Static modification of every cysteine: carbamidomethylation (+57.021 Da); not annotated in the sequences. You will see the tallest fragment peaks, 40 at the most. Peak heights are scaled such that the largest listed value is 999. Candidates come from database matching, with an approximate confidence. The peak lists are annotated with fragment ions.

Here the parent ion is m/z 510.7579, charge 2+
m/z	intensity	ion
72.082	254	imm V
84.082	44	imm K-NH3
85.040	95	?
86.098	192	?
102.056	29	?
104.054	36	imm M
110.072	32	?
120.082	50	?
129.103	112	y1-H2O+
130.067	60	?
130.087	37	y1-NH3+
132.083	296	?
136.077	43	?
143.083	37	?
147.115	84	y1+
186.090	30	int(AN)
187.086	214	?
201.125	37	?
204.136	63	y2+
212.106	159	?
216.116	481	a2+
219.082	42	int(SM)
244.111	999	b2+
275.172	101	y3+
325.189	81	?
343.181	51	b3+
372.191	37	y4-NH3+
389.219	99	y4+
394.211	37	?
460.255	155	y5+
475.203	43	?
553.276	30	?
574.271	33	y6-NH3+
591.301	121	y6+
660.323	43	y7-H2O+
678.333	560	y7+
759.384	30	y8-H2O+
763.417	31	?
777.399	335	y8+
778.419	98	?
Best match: GWVSMANAGK (0.99)
Bond coverage: 8 of 9 | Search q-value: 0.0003 | Species: Homo sapiens | Measured neutral mass: 1019.501 Da | Residues the ladder does not order: G1-W2

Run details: The sample originates from Homo sapiens. Protease: trypsin. These are HCD spectra acquired on Q Exactive.